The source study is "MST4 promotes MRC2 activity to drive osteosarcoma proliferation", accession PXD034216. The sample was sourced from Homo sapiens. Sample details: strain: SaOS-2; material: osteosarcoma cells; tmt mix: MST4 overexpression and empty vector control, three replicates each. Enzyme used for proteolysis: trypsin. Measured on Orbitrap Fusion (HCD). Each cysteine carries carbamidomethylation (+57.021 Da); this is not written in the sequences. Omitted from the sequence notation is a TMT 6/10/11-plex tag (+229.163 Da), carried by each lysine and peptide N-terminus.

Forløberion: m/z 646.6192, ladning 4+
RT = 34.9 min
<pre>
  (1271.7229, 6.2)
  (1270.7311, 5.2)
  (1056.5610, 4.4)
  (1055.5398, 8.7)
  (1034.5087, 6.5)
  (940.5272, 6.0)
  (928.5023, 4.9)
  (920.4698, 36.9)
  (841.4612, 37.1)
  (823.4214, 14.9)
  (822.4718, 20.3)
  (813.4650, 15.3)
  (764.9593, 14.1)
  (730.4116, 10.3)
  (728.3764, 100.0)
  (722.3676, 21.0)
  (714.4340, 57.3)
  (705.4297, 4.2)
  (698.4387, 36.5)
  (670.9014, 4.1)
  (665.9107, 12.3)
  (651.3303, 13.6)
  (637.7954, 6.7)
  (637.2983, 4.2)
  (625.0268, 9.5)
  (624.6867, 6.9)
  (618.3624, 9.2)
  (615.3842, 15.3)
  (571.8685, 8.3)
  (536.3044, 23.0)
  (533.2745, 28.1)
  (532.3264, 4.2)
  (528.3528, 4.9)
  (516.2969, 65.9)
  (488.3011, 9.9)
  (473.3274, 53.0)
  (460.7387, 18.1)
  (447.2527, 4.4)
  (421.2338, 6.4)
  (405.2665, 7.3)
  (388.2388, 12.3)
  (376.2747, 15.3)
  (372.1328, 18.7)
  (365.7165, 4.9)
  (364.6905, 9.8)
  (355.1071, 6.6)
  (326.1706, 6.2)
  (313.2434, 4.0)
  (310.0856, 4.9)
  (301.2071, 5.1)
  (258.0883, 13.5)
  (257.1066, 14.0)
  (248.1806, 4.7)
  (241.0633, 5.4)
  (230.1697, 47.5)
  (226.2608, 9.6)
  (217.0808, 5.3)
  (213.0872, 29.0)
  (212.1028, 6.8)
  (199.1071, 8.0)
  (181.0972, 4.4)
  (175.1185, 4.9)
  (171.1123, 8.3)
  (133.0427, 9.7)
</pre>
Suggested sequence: ASQPDLVDTPTSSKPQPK
Match probability: 0.99
Mods: only the fixed ones | Chemical formula: C105[13C]12H194N25[15N]3O36 | Backbone bonds with an ion: 15 of 17 | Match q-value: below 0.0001 | From protein: Proliferation marker protein Ki-67 (MKI67, P46013) | Residues: 1739-1756 | Organism: Homo sapiens | Observed mass: 2582.448 Da | Residues the ladder does not order: P4-D5, P15-Q16
Assigned peaks: 171.1123 (int. TP-28), 181.0972 (int. TP-18), 199.1071 (int. TP), 213.0872 (int. PD), 217.0808 (int. DT), 230.1697 (intact tag), 301.2071 (b1), 326.1706 (int. PDL), 376.2747 (y1), 388.2388 (b2), 473.3274 (y2), 488.3011 (a3), 516.2969 (b3), 528.3528 (y5^2), 532.3264 (int. SSK), 571.8685 (y6^2), 615.3842 (y7^2), 665.9107 (y8^2), 698.4387 (y4), 705.4297 (y9-18^2), 714.4340 (y9^2), 728.3764 (b5), 764.9593 (y10^2), 813.4650 (y11-18^2), 822.4718 (y11^2), 841.4612 (b6), 940.5272 (b7)